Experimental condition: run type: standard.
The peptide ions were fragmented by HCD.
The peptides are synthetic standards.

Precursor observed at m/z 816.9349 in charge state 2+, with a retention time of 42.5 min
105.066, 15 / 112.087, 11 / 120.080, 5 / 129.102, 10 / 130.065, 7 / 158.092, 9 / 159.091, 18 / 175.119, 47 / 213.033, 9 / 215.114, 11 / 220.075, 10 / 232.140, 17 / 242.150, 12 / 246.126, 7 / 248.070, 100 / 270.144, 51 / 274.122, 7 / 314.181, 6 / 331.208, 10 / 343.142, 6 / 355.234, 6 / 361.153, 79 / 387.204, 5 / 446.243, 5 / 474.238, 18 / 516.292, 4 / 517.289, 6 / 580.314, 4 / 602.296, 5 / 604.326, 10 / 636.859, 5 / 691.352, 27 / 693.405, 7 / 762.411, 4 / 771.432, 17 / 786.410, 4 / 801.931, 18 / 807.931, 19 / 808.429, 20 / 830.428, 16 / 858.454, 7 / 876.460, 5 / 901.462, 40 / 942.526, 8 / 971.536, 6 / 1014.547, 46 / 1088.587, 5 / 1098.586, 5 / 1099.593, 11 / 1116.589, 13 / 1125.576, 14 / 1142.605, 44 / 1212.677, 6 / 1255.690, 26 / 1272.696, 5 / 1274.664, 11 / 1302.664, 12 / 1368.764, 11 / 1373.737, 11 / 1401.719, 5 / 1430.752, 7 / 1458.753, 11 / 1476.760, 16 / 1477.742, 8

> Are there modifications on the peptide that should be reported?
Yes, the following: carbamidomethylation on C2.

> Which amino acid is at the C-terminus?
Arginine, written R.

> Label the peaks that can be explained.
{"175.12": "y1", "232.14": "y2", "331.21": "y3", "517.29": "y4", "604.33": "y5", "691.35": "y6", "516.29": "y9²⁺", "580.31": "y10²⁺", "636.86": "y11²⁺", "693.41": "y12²⁺", "248.07": "b2", "361.15": "b3", "474.24": "b4", "602.30": "b5", "786.41": "b7", "942.53": "b8", "1116.59": "b10", "1302.66": "b11", "1401.72": "b12", "1458.75": "b13", "158.09": "y1-NH3", "215.11": "y2-NH3", "314.18": "y3-NH3", "830.43": "y7-NH3", "901.46": "y8-NH3", "1014.55": "y9-NH3", "1142.61": "y10-NH3", "1255.69": "y11-NH3", "1368.76": "y12-NH3", "343.14": "b3-H2O", "1098.59": "b10-H2O", "220.08": "a2", "446.24": "a4", "1088.59": "a10", "1274.66": "a11", "1373.74": "a12", "1430.75": "a13", "807.93": "precursor-H2O²⁺", "808.43": "precursor-NH3²⁺", "242.15": "int LQ", "246.13": "int C(cam)L-CO", "274.12": "int C(cam)L", "355.23": "int LLQ", "387.20": "int C(cam)LL", "112.09": "Imm-R-NH3", "159.09": "Imm-W"}

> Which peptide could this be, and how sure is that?
SC(cam)LLQLARSSWVGR
Match probability: 99%

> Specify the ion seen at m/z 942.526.
The identity of the m/z 942.526 peak is b8: the first 8 residues (SCLLQLAR), charge 1+.